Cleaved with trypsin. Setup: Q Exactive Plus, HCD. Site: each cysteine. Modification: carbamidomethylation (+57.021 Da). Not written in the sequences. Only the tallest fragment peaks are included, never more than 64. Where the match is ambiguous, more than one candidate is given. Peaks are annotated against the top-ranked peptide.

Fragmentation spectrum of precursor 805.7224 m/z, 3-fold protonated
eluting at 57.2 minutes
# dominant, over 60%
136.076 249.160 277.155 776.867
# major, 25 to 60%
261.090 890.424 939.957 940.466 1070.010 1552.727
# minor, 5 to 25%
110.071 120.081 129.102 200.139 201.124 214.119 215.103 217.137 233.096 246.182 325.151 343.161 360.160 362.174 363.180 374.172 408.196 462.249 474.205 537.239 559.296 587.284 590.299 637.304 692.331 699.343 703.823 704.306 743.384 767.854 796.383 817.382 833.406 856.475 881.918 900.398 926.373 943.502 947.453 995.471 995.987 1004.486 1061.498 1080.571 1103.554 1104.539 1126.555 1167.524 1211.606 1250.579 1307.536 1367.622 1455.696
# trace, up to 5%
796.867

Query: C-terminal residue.
K, lysine.

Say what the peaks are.
246.182 (y2 +VK) | 743.384 (y6) | 856.475 (y7 +L) | 943.502 (y8 +S) | 1080.571 (y9 +H) | 1211.606 (y10 +M) | 1455.696 (y12 +DE) | 1552.727 (y13 +P) | 776.867 (y13++) | 833.406 (y14++ +L) | 890.424 (y15++ +N) | 939.957 (y16++ +V) | 1004.486 (y17++ +E) | 1070.010 (y18++ +M) | 1126.555 (y19++ +L) | 277.155 (b2 +YL) | 408.196 (b3 +M) | 537.239 (b4 +E) | 129.102 (y1-H2O) | 767.854 (y13-H2O++) | 881.918 (y15-NH3++) | 995.471 (y17-H2O++) | 995.987 (y17-NH3++) | 1061.498 (y18-NH3++) | 249.160 (a2) | 201.124 (SL internal) | 214.119 (VN internal) | 233.096 (ME-CO internal) | 261.090 (ME internal) | 325.151 (EVN-H2O internal) | 343.161 (EVN internal) | 360.160 (MEV internal) | 374.172 (LME internal) | 474.205 (MEVN internal) | 110.071 (immonium H) | 136.076 (immonium Y) | 940.466 (y16++ iso1)

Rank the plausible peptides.
YLMEVNLPDEMHSLTCHVVK 99%

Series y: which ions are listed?
y2, y6, y7, y8, y9, y10, y12, y13, y14, y15, y16, y17, y18 and y19.

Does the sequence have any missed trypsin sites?
Missed cleavages: none.

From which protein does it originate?
TATA box-binding protein-associated factor RNA polymerase I subunit B (TAF1B, Q53T94), residues 311 to 330.

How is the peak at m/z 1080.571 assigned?
That peak, m/z 1080.571, is y9: the last 9 residues (HSLTCHVVK), charge 1+.